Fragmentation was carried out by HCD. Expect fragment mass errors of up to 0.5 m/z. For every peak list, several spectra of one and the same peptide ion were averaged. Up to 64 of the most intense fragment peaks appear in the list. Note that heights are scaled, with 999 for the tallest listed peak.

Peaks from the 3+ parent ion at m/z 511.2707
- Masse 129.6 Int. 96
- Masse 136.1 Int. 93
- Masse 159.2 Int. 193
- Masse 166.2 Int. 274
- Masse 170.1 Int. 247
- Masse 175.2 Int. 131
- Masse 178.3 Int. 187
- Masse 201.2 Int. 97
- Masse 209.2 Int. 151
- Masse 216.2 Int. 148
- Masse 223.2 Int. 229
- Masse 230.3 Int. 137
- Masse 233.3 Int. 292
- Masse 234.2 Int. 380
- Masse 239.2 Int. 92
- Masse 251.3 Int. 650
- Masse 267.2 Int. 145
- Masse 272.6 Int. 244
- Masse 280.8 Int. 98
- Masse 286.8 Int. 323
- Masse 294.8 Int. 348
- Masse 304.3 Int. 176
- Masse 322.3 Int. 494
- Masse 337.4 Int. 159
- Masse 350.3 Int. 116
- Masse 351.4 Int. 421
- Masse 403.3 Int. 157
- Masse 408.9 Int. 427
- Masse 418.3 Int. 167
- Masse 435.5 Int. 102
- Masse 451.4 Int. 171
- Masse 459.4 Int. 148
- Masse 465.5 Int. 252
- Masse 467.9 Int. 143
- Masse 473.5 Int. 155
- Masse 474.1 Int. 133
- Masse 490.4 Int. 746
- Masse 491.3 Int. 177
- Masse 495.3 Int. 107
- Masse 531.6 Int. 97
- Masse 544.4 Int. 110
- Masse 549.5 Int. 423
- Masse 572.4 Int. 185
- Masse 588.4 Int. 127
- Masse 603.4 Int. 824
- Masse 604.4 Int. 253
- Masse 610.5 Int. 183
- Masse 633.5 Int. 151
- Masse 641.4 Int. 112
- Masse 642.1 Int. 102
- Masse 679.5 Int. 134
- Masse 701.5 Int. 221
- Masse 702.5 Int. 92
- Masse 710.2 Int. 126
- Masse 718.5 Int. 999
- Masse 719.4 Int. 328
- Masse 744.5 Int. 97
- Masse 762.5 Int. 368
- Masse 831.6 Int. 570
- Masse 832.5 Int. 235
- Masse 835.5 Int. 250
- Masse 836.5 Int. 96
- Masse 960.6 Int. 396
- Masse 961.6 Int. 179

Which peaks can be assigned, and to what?
y1+ at 175.2, y3+ at 403.3, y4+ at 490.4, y5+ at 603.4, y6+ at 718.5, y7+ at 831.6, y8+ at 960.6, y9++ at 549.5, y11++ at 641.4, y12++ at 710.2, b2+ at 251.3, b3+ at 322.3, b4+ at 435.5, b5+ at 572.4, b5++ at 286.8, b6+ at 701.5, b6++ at 351.4, b8++ at 465.5, b12++ at 679.5, b2-H2O+ at 233.3, b3-H2O+ at 304.3, a2+ at 223.2, a5+ at 544.4, y4+ isotope at 491.3, y5+ isotope at 604.4, b6+ isotope at 702.5, y6+ isotope at 719.4, y7+ isotope at 832.5, y8+ isotope at 961.6

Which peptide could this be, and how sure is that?
1. LHALHELDLSNNR (high, 99%)

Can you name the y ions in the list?
y1, y3, y4, y5, y6, y7, y8, y9, y11 and y12.

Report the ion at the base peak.
Peak m/z 718.5 -> y6+: the last 6 residues (DLSNNR), charge 1+.

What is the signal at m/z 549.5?
The ion observed at m/z 549.5 is y9++. It represents the last 9 residues (HELDLSNNR), charge 2+.

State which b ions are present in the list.
b2, b3, b4, b5, b6, b8 and b12.